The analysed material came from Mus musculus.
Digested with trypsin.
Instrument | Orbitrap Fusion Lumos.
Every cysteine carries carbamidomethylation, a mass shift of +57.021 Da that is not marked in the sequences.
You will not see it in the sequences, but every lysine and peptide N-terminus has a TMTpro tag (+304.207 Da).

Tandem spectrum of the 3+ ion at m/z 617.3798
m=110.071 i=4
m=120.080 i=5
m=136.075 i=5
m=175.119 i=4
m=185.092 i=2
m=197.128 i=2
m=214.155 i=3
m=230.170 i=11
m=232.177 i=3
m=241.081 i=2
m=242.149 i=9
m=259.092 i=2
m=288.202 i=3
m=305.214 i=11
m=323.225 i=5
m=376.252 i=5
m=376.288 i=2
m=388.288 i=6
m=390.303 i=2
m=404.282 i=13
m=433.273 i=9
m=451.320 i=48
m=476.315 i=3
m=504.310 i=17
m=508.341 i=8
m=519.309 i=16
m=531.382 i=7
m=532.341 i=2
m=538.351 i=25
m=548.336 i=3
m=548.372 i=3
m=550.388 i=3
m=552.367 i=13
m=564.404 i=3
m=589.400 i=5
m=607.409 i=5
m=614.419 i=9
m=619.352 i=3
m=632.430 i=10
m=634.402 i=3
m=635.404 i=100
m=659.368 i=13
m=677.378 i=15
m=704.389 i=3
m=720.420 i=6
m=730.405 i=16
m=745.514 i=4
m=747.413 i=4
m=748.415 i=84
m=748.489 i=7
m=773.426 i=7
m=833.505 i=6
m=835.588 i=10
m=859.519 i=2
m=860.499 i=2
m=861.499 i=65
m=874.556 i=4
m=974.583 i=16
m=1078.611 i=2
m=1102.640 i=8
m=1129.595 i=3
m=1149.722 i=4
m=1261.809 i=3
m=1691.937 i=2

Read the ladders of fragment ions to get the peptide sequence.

The neutral mass of the precursor (m/z 617.3798, 3+) is 1849.118 Da.

With water plus a proton (19.018) as the starting point, the y ladder from the C-terminus reads:
y1 451.320: +432.302 = K(+304.21)
y2 538.351: +87.031 = S
y3 635.404: +97.053 = P
y4 748.489: +113.085 = L/I
From the last y ion to the intact peptide (MH+): 1101.64 = a stretch of undetermined residues

The b ladder begins at 1.007 (a proton) and is read from the N-terminus:
b1 404.282: +403.275 = V with the terminal +304.21
b2 519.309: +115.027 = tentatively D
b4 677.378: +158.069 = a gap, perhaps A + S, or G + T
b5 748.415: +71.037 = A
b6 861.499: +113.084 = L/I
b7 974.583: +113.084 = L/I
b8 1102.640: +128.057 = Q

Partial sequence: V<gap 115.027><gap 158.069>ALLQLPSK. L stands for leucine or isoleucine, which have the same mass.

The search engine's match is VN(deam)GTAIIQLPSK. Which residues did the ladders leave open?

115.027: N(deam), 115.027 by calculation
158.069: GT, 158.069 by calculation
The peptide's calculated mass is 1849.117 Da.

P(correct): 0.99
Fragment matches: [(635.404, "y3"), (748.415, "b5"), (861.499, "b6"), (451.320, "y1"), (538.351, "y2"), (730.405, "b5-18"), (974.583, "b7"), (519.309, "b2"), (677.378, "b4"), (659.368, "b4-18"), (404.282, "b1"), (305.214, "whole tag"), (242.149, "internal-IQ"), (1102.640, "b8"), (748.489, "y4"), (833.505, "a6"), (720.420, "a5"), (214.155, "internal-IQ-28"), (548.336, "a3"), (859.519, "y5-17"), (185.092, "internal-PS"), (376.288, "a1")]